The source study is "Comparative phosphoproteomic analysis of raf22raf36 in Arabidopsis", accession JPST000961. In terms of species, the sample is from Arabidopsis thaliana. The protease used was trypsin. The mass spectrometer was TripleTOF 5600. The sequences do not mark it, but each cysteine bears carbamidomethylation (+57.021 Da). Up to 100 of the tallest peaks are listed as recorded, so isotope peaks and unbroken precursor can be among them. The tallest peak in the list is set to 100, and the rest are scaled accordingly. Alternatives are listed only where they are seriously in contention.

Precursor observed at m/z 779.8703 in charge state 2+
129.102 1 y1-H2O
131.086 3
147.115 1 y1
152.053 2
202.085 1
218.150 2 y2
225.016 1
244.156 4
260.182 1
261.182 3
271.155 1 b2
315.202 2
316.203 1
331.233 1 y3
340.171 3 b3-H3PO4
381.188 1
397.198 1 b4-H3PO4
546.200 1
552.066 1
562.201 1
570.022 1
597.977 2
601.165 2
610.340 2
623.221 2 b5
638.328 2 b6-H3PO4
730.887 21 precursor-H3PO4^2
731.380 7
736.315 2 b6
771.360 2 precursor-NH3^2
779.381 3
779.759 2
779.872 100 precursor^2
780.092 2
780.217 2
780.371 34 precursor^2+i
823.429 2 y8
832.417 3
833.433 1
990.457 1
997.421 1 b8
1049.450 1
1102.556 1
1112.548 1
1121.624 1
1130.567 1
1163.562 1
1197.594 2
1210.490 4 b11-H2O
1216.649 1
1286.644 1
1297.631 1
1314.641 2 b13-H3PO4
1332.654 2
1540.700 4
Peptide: RNS[+79.9663]GQIFNSGSLAK [secure, 99%]
Modifications: phosphorylation on S3 | Formula: C62H104N21O24P | Precursor error: -2.6 ppm | Bonds covered: 7 of 13 | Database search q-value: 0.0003 | Observed mass: 1557.726 Da | Residues whose order the peaks leave open: R1-N2, S3-Q5, F7-N8, S9-S11